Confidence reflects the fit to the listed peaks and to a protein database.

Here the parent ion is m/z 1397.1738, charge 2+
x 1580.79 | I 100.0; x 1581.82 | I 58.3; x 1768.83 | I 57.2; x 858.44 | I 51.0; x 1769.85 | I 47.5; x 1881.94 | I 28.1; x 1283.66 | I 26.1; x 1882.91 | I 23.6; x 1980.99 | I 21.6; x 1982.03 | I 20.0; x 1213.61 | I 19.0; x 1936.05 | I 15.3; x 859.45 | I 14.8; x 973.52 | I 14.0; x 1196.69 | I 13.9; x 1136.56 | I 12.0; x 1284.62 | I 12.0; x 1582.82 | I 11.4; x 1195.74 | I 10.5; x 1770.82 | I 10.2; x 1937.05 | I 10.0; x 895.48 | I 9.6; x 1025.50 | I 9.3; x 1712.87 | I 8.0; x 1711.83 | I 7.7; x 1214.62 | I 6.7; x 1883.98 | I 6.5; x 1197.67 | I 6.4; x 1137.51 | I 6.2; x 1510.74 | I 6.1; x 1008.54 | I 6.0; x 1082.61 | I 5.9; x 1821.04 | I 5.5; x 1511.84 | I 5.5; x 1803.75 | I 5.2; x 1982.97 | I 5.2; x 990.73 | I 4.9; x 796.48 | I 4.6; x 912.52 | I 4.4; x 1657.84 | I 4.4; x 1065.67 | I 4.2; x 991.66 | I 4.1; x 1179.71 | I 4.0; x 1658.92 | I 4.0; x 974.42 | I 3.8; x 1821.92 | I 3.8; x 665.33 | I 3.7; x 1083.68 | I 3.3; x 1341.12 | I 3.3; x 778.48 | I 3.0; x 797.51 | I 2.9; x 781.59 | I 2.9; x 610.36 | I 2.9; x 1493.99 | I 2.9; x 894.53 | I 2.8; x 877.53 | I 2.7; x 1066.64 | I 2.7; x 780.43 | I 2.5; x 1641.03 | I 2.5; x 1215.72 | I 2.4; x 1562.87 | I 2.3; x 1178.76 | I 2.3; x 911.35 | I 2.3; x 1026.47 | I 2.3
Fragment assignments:
mz,ion
858.44,y7
973.52,y8 +D
1136.56,y9 +Y
1283.66,y10 +F
1580.79,y13 +PSL
1711.83,y14 +M
1768.83,y15 +G
1881.94,y16 +I
1980.99,y17 +V
912.52,b9
1025.50,b10 +I
1082.61,b11 +G
1213.61,b12 +M
1510.74,b15 +PSL
1657.84,b16 +F
1821.04,b17 +Y
1936.05,b18 +D
1562.87,y13-H2O
610.36,b6-NH3
796.48,b8-NH3
894.53,b9-H2O
895.48,b9-NH3
1008.54,b10-NH3
1065.67,b11-NH3
1195.74,b12-H2O
1196.69,b12-NH3
1641.03,b16-NH3
797.51,b8-NH3+i
859.45,y7+i
974.42,y8+i
1026.47,b10+i
1066.64,b11-NH3+i
1083.68,b11+i
1137.51,y9+i
1197.67,b12-NH3+i
1214.62,b12+i
1284.62,y10+i
1511.84,b15+i
1581.82,y13+i
1658.92,b16+i
1712.87,y14+i
1769.85,y15+i
1821.92,b17+i
1882.91,y16+i
1937.05,b18+i
1982.03,y17+i
Likeliest peptide: NIGNDISVVIGMPSLFYDPENVDER (prob. 0.90)
Mods: none
Theoretical neutral mass: 2792.3327 Da
Mass error: +0.1 ppm
Cleavages seen: 9 of 24
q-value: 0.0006
Observed mass: 2792.333 Da
Order not shown by the fragments: N1-V8, P13-L15, P19-R25

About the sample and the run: Enzyme: trypsin. Acquisition details: instrument LTQ Orbitrap Velos, fragmentation CID. Fragments were measured at unit resolution, so match them within 0.5 m/z.